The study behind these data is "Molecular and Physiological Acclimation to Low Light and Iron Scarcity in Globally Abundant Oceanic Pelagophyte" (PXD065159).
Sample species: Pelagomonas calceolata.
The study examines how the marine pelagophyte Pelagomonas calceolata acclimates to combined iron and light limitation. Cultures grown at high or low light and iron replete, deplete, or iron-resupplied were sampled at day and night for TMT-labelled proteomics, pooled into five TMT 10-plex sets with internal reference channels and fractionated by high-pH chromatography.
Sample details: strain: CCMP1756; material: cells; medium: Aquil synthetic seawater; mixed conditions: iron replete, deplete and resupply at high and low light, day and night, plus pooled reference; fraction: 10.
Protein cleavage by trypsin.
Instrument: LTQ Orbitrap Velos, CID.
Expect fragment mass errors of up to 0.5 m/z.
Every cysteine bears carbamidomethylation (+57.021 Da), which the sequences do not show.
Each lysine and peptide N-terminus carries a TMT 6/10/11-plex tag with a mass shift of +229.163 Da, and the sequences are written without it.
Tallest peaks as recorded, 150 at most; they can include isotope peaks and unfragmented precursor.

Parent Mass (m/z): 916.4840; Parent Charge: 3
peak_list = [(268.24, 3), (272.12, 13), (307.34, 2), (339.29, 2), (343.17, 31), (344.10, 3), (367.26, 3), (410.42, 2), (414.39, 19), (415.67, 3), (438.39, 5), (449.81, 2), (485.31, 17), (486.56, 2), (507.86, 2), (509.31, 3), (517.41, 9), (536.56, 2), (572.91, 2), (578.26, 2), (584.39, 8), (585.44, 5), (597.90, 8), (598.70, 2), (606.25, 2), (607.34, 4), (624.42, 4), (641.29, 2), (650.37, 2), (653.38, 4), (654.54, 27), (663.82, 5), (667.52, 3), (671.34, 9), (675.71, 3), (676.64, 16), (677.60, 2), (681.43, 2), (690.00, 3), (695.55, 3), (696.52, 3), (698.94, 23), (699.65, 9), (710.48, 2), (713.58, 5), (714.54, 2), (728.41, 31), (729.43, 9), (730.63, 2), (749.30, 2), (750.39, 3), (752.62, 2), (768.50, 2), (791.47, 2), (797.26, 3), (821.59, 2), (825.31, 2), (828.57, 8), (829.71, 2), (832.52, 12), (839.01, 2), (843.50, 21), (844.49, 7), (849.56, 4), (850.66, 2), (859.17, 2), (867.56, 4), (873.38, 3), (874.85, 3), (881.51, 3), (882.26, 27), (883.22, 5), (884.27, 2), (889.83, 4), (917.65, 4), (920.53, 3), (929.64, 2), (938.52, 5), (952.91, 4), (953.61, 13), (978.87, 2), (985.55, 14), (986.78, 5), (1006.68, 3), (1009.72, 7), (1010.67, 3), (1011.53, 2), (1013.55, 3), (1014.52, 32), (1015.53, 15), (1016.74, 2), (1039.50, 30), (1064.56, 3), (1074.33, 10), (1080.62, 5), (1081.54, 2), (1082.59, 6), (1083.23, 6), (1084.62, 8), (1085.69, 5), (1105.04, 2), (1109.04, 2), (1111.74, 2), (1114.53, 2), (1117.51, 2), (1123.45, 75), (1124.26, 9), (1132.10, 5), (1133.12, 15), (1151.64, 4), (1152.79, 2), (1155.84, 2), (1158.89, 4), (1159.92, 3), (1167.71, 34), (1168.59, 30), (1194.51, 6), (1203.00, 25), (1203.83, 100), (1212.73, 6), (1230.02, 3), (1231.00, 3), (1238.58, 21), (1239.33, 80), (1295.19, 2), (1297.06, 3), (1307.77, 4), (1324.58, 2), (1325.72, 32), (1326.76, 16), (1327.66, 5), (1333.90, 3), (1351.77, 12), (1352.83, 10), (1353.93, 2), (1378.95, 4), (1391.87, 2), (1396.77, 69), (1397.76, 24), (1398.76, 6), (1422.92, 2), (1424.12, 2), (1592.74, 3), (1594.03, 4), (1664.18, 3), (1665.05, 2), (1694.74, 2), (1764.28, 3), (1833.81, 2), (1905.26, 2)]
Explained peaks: y2 = 272.12, y3 = 343.17, y4 = 414.39, y5 = 485.31, y6 = 584.39, y7 = 671.34, y8 = 728.41, y9 = 843.50, y11 = 985.55, y12 = 1084.62, y15 = 1351.77, y15(2+) = 676.64, y17(2+) = 768.50, y19(2+) = 867.56, b3 = 517.41, b5 = 713.58, b6 = 828.57, b8 = 1014.52, b10 = 1212.73, b11 = 1325.72, b12 = 1396.77, b12(2+) = 698.94, b15(2+) = 832.52, b16(2+) = 882.26, b20(2+) = 1039.50, b21(2+) = 1082.59, b22(2+) = 1132.10, b23(2+) = 1167.71, b24(2+) = 1203.00, b25(2+) = 1238.58, y7-18 = 653.38, b7-18 = 881.51, b22-18(2+) = 1123.45, b5 isotope = 714.54, y8 isotope = 729.43, b6 isotope = 829.71, y9 isotope = 844.49, b8 isotope = 1015.53, y12 isotope = 1085.69, b11 isotope = 1326.76, y15 isotope = 1352.83, b12 isotope = 1397.76
Shortlist: {"ATDPVDADPTLAPVAVAADGSVAAAPR": 0.99}
Modified residues: only the fixed ones
Elemental formula: C116[13C]4H196N31[15N]O41
Calculated mass: 2746.4340 Da
Intensity explained: 55%
Backbone bonds with an ion: 17 of 26
Protein: Uncharacterized protein (PECAL_4P18720, A0A8J2SVE7)
Location: 149-175
Observed mass: 2746.430 Da
Order taken from the database: A1-D3, P4-V5, A7-D8, P9-T10, P13-A15, P26-R27